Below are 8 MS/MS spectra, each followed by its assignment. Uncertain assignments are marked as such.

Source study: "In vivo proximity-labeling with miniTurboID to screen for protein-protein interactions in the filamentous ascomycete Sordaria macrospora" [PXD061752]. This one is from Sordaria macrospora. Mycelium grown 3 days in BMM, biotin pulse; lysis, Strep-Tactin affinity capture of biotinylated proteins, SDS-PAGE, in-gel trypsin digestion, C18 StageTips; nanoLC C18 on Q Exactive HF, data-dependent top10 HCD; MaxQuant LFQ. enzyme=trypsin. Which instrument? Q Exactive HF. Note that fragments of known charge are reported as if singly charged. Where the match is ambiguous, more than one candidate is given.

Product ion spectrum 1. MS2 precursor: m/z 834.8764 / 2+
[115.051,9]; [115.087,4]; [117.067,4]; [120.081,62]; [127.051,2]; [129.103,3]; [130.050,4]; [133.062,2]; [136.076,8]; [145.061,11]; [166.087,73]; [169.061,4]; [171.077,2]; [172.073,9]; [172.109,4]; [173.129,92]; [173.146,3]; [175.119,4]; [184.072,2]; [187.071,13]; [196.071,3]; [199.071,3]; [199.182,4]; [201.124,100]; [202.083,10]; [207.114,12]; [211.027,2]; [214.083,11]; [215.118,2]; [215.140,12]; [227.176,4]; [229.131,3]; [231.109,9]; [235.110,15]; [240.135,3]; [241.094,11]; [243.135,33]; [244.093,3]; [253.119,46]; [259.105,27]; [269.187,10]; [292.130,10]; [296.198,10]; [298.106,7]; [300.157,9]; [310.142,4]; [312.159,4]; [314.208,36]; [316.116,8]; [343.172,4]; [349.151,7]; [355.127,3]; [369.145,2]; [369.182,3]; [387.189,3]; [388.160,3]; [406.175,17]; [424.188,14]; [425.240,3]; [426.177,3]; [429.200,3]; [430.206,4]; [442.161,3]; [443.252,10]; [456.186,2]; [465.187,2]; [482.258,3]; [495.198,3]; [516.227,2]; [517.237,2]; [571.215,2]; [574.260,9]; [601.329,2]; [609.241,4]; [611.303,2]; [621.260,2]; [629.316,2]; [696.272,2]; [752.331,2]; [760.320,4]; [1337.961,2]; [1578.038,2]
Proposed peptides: no reliable match

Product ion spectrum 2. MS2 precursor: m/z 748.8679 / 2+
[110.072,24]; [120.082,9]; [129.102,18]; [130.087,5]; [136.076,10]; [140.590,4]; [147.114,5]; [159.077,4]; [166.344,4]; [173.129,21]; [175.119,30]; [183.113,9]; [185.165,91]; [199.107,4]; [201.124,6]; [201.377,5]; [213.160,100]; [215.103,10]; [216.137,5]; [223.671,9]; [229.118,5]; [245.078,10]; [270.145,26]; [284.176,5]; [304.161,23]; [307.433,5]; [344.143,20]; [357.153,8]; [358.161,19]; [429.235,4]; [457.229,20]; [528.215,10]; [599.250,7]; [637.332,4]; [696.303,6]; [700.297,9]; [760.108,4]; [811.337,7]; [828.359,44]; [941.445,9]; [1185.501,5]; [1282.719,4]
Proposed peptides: no confident match

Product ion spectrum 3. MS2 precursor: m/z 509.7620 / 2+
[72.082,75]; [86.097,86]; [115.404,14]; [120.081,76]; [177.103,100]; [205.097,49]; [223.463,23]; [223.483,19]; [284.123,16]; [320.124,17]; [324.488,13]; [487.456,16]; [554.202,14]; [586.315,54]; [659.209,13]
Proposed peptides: {"GFDIPDAVGK": 0.45}
Peaks accounted for:
177.10 a2+
86.10 Imm-L/I
120.08 Imm-F
72.08 Imm-V
586.32 y6+
205.10 b2+
320.12 b3+
284.12 PDA internal

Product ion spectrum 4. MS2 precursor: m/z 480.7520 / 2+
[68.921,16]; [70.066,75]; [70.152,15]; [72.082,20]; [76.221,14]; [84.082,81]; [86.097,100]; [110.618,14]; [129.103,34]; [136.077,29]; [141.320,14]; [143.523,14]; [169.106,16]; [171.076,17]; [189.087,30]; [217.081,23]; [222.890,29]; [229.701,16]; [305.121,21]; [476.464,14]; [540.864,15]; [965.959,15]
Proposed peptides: no peptide assigned

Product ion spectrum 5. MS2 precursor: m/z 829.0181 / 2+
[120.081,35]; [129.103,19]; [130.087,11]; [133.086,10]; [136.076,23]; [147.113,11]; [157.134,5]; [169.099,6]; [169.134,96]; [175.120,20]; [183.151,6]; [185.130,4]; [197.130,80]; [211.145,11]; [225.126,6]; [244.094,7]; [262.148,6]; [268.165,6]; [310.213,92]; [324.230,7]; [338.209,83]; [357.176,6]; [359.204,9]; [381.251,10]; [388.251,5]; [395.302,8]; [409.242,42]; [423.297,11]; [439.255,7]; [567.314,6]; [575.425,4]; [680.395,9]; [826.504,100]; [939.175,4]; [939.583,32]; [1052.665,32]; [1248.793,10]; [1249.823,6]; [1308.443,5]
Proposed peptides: unassigned

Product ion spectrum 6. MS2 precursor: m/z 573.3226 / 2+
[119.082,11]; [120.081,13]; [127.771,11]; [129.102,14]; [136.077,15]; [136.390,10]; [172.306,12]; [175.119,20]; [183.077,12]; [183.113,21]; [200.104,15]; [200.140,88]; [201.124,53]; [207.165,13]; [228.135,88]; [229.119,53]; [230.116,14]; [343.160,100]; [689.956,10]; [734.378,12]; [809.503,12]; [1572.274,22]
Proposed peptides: not identified

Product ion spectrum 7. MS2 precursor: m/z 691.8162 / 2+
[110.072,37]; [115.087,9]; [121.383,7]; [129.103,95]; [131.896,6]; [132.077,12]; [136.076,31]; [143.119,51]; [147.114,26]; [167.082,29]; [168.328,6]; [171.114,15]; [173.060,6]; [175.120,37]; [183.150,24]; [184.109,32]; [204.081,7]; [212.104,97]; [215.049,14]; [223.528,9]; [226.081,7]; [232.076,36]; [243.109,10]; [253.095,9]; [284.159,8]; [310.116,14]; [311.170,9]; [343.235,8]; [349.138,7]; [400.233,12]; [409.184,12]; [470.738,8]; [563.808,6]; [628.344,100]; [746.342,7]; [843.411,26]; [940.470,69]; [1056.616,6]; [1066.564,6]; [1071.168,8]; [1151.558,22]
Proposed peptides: {"AC[Carbamidomethyl]PNPPTGGMPQR": 0.80}
Peaks accounted for:
940.47 y9+
175.12 y1+
232.08 b2+
843.41 y8+
1151.56 y11+
400.23 y3+
470.74 y9++
204.08 a2+

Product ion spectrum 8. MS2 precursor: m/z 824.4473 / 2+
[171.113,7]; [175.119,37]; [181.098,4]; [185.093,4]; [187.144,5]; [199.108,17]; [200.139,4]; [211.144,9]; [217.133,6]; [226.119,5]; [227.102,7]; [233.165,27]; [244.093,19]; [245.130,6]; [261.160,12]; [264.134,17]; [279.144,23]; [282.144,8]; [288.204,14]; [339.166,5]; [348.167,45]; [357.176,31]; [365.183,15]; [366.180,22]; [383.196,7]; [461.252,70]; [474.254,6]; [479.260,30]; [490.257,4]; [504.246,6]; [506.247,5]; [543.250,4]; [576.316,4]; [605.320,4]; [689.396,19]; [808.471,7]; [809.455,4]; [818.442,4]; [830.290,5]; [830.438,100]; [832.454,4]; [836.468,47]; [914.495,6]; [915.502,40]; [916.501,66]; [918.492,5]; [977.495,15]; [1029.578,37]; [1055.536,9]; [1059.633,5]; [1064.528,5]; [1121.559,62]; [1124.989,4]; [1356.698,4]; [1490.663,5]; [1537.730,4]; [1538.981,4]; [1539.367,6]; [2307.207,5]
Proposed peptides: not identified